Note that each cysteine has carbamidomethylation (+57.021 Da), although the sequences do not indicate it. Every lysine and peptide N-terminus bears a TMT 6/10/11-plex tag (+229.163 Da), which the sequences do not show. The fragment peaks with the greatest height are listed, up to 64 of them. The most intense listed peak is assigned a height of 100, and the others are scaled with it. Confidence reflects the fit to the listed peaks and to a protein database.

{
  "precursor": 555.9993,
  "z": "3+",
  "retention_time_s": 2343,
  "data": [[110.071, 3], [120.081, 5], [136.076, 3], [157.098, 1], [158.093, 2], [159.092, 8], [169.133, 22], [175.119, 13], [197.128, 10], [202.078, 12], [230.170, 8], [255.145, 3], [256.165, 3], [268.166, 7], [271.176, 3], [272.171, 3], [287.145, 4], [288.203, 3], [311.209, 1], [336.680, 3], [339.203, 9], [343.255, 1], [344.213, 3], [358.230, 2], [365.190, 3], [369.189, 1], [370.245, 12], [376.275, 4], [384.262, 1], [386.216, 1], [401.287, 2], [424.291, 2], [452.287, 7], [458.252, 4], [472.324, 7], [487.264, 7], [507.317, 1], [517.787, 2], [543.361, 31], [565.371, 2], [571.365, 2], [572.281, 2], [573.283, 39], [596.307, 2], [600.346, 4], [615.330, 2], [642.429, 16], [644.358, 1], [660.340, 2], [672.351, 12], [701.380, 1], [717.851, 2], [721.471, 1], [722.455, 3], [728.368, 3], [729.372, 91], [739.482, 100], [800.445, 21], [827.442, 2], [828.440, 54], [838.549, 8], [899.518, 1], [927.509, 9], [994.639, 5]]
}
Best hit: NNDVGVVPVAALIR
Estimated confidence: 50%
Alternatives: NNDVGVVPVAALLR, probability 50%
I/L variants: identical fragment masses.
Precursor neutral mass: 1664.976 Da
Fragment ions under the best match:
175.12 → y1
288.20 → y2
401.29 → y3
472.32 → y4
543.36 → y5
642.43 → y6
739.48 → y7
370.25 → y7^2
838.55 → y8
994.64 → y10
344.21 → b1
458.25 → b2
573.28 → b3
672.35 → b4
729.37 → b5
828.44 → b6
927.51 → b7
158.09 → y1-NH3
271.18 → y2-NH3
384.26 → y3-NH3
722.46 → y7-NH3
644.36 → a4
701.38 → a5
800.45 → a6
899.52 → a7
157.10 → int. VG
169.13 → int. VP-CO
197.13 → int. VP
256.17 → int. VGV
268.17 → int. PVA
339.20 → int. PVAA
452.29 → int. PVAAL
565.37 → int. PVAALI
230.17 → cleaved tag

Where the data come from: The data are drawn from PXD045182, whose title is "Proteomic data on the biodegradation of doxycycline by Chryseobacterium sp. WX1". Species: Chryseobacterium sp. P567. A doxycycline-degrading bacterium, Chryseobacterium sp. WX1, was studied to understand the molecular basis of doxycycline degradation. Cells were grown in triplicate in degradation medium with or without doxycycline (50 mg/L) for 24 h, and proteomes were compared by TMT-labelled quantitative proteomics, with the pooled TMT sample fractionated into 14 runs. Sample details: strain: WX1; material: cells; time: 24 h; medium: doxycycline degradation medium. enzyme=trypsin. Run on Orbitrap Exploris 480, fragmented with HCD.